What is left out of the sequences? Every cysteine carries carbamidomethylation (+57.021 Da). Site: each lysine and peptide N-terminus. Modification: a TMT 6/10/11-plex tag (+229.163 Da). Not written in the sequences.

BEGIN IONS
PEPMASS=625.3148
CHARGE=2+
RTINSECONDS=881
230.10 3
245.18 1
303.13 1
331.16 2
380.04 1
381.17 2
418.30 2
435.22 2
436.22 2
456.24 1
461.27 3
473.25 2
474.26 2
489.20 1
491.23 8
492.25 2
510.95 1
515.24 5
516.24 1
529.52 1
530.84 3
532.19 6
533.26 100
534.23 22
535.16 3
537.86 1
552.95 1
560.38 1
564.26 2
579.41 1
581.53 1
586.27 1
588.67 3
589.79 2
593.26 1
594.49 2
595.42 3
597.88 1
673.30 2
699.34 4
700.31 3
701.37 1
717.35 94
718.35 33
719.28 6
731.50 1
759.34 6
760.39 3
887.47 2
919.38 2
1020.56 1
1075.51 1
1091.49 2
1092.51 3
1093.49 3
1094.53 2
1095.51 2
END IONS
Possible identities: {"TSDPEQTSR": 0.99}
PTMs: only the fixed ones
Formula: C47[13C]4H85N14[15N]O21
Calculated mass: 1248.6149 Da
Explained intensity: 77%
Bond coverage: 5 of 8
Source protein: Uncharacterized protein (PCAL00307_LOCUS7782, A0A6S8T4P3)
Taxon: Pelagomonas calceolata
Precursor neutral mass: 1248.615 Da
Order taken from the database: P4-E5, T7-R9
Marked peaks: 533.26 = b3, 717.35 = y6, 718.35 = y6 iso1, 534.23 = b3 iso1, 491.23 = y4, 759.34 = b5, 515.24 = b3-H2O, 699.34 = y6-H2O, 760.39 = b5 iso1, 474.26 = y4-NH3, 418.30 = b2, 492.25 = y4 iso1, 887.47 = b6, 331.16 = b1, 516.24 = b3-H2O iso1

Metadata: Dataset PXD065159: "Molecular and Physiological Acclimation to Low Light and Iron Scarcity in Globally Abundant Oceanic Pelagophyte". Sample from Pelagomonas calceolata. The sample: strain: CCMP1756; material: cells; medium: Aquil synthetic seawater; mixed conditions: iron replete, deplete and resupply at high and low light, day and night, plus pooled reference; fraction: 3. The digestion used trypsin. Instrument and fragmentation method: LTQ Orbitrap Velos, CID. Expect fragment mass errors of up to 0.5 m/z.